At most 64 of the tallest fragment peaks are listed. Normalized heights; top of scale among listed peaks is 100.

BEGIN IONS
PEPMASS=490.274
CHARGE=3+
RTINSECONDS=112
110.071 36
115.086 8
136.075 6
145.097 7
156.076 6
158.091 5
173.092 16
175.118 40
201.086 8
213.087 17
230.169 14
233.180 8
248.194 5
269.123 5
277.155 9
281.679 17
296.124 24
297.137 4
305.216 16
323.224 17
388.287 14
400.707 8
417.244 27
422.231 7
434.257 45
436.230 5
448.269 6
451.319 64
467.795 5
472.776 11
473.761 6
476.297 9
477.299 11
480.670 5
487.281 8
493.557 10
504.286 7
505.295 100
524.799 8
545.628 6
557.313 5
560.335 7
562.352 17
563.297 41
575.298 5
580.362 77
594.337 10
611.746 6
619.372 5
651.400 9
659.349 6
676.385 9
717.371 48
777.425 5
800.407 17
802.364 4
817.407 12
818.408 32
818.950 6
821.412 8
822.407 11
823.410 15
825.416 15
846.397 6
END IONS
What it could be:
#1 (tmtpro)-EAPDTAEK(tmtpro), probability 99%
Modified residues: a TMTpro tag on the N-terminus and a TMTpro tag on K8 | Precursor neutral mass: 1467.800 Da
Ion assignments:
* 145.097 = int TA-CO
* 173.092 = int TA
* 201.086 = int AE
* 213.087 = int PD
* 281.679 = y2-H2O(2+)
* 305.216 = whole tag
* 434.257 = b1
* 451.319 = y1
* 473.761 = y6-H2O(2+)
* 477.299 = a2
* 487.281 = b2-H2O
* 505.295 = b2
* 562.352 = y2-H2O
* 580.362 = y2
* 651.400 = y3
* 717.371 = b4
* 800.407 = b5-H2O

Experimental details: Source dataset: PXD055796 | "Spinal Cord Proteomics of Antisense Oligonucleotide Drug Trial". The analysed material came from Homo sapiens. The sample: run type: fraction series; material: spinal cord tissue; extract: high-pH reversed-phase peptide fraction; fraction: 43. The enzyme used for digestion was trypsin. Acquisition details: instrument Orbitrap Astral, fragmentation HCD.